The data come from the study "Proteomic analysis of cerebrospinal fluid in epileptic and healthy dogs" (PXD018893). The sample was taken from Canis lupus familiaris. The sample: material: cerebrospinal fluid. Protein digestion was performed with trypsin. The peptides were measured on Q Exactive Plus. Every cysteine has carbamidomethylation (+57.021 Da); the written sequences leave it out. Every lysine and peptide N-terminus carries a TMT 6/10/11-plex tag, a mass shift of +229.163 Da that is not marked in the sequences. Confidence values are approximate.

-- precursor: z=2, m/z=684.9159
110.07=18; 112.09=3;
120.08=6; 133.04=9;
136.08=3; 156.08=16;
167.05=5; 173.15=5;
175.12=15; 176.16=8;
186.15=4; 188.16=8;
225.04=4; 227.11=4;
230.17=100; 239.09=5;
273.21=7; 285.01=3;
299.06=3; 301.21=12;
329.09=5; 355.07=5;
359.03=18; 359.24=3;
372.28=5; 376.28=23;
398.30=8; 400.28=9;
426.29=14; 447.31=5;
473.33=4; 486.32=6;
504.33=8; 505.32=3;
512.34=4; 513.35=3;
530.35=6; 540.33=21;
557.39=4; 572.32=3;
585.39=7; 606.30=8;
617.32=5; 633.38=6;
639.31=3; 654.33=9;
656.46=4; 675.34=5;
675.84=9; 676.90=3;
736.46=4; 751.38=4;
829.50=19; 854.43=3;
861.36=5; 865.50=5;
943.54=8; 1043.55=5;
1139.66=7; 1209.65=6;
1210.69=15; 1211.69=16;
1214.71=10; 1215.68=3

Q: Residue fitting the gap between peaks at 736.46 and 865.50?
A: Delta = 129.04; match: glutamate (E) (residue mass 129.04).

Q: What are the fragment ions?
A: 230.17 whole tag, 376.28 y1, 540.33 b3, 829.50 y5, 426.29 b2, 504.33 y2, 943.54 y6, 398.30 a2, 633.38 y3, 486.32 y2-18, 865.50 b6, 736.46 b5, 512.34 a3

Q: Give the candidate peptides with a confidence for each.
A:
1) PVNPVEQK 0.98